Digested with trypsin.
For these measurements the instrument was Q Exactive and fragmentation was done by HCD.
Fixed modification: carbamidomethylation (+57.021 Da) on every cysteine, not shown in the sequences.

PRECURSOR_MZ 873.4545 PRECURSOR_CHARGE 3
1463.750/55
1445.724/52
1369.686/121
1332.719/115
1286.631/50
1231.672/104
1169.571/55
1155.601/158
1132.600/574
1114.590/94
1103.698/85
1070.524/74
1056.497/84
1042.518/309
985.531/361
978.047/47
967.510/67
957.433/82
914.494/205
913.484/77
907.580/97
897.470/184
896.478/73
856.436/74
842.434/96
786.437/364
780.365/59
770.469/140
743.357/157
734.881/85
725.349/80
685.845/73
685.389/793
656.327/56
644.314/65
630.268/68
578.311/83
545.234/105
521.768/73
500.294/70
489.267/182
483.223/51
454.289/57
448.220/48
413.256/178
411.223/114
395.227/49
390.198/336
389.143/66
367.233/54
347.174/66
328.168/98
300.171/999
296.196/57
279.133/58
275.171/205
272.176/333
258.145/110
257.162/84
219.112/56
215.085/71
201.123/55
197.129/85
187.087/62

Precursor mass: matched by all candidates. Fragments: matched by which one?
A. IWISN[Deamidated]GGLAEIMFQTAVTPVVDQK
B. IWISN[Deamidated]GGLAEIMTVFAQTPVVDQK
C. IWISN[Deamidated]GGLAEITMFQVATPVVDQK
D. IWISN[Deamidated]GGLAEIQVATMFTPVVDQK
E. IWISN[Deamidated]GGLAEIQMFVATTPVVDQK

B. Ion types: b and y; matched: 15 for A, 19 for B, 14 for C, 13 for D and 13 for E.

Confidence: 0.90
Marked peaks: y2 +QK = 275.171, y3 +D = 390.198, y4 +V = 489.267, y6 +PV = 685.389, y7 +T = 786.437, y8 +Q = 914.494, y9 +A = 985.531, y10 +F = 1132.600, y11 +V = 1231.672, y12 +T = 1332.719, y13 +M = 1463.750, b2 +IW = 300.171, b3 +I = 413.256, b4 +S = 500.294, b8 = 842.434, b9 +A = 913.484, b10 +E = 1042.518, b11 +I = 1155.601, b12 +M = 1286.631, y2-H2O = 257.162, y2-NH3 = 258.145, y3-NH3++ = 187.087, y8-H2O = 896.478, y8-NH3 = 897.470, y9-H2O = 967.510, y10-H2O = 1114.590, b13-H2O = 1369.686, a2 = 272.176, internal-PV = 197.129, internal-IS = 201.123, internal-FA = 219.112, internal-PVV = 296.196, internal-FAQ = 347.174, internal-PVVD = 411.223, internal-FAQT = 448.220